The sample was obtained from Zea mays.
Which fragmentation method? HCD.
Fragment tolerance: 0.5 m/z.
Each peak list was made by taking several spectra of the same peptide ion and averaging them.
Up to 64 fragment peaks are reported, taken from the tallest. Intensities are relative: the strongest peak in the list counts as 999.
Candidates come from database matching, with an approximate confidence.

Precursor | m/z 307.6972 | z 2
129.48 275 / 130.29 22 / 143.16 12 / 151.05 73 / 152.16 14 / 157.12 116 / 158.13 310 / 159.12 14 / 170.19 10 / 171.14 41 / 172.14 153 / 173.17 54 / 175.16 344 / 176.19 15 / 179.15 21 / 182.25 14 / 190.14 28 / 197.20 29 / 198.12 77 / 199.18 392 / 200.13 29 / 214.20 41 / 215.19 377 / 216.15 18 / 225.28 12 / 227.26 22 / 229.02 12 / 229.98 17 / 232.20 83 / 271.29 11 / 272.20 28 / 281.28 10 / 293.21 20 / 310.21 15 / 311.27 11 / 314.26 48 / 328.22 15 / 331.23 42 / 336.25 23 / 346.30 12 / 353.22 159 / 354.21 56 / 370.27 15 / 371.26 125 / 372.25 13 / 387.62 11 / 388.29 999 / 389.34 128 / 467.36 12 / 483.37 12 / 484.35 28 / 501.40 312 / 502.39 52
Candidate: LLAAAGV
Reliability: 75%
Alternatives: something unlisted (confidence 25%)
Assignments: 388.29: y_5; 199.18: a_2; 175.16: y_2; 501.40: y_6; 389.34: y_5 isotope; 157.12: y_2-18; 502.39: y_6 isotope; 227.26: b_2